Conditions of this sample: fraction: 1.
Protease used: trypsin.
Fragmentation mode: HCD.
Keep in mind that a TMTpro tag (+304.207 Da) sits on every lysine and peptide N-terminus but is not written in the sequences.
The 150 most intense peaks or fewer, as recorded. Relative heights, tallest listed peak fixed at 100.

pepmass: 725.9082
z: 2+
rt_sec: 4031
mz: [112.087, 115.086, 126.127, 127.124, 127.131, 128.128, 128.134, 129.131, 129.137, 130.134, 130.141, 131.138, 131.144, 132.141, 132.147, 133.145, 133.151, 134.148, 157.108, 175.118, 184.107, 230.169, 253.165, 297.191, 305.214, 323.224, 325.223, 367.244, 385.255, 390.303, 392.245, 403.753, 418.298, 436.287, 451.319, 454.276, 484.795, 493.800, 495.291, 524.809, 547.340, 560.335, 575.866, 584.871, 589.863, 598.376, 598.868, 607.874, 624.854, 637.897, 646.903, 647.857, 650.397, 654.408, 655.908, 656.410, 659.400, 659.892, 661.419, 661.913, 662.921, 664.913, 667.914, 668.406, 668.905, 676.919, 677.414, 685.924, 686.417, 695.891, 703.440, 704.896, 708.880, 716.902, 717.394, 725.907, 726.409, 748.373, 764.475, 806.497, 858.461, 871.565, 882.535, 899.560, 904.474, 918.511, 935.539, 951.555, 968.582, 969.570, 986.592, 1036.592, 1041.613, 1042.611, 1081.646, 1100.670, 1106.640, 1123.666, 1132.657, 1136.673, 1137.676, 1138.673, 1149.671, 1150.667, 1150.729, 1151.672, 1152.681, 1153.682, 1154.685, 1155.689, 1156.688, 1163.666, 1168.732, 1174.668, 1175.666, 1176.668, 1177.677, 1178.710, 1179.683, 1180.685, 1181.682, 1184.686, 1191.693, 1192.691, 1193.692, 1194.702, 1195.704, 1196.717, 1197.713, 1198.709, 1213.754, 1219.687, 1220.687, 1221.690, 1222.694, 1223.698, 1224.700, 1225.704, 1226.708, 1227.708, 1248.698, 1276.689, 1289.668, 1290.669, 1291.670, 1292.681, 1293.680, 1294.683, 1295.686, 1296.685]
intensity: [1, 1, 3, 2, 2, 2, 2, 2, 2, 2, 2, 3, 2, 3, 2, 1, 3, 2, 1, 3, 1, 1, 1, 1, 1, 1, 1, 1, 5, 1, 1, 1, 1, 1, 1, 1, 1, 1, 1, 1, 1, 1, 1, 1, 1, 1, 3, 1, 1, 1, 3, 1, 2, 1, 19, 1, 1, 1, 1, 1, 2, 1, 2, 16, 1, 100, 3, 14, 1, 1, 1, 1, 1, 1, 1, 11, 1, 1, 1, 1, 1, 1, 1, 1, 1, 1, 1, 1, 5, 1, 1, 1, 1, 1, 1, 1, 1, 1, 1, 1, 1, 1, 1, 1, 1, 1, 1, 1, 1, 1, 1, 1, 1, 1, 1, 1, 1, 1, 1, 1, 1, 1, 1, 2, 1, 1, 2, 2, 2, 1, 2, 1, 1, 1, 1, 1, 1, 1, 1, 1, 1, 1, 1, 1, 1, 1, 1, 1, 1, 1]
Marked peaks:
imm R-NH3: 112.087
reporter: 126.127
reporter: 127.124
reporter: 127.131
reporter: 128.128
reporter: 128.134
reporter: 129.131
reporter: 129.137
reporter: 130.134
reporter: 130.141
reporter: 131.138
reporter: 131.144
reporter: 132.141
reporter: 132.147
reporter: 133.145
reporter: 133.151
reporter: 134.148
y1-H2O: 157.108
y1: 175.118
cleaved tag: 305.214
y3-H2O: 367.244
y3: 385.255
a1: 390.303
y7-H3PO4++: 403.753
b1: 418.298
y4-H3PO4: 454.276
b6-H3PO4++: 484.795
b2: 547.340
b8-H3PO4++: 589.863
y6-H3PO4: 650.397
prec-H3PO4++: 676.919
prec-H3PO4++ iso1: 677.414
b3-NH3: 686.417
b3: 703.440
prec-H2O++: 716.902
prec-NH3++: 717.394
prec++: 725.907
prec++ iso1: 726.409
y6: 748.373
y7-H3PO4: 806.497
a5: 871.565
b5-NH3: 882.535
b5: 899.560
y7: 904.474
y8-H3PO4: 935.539
b6-H3PO4: 968.582
b8-H3PO4: 1178.710
a8: 1248.698
b8: 1276.689
Match: IERPVS(ph)PLR
Confidence: 75%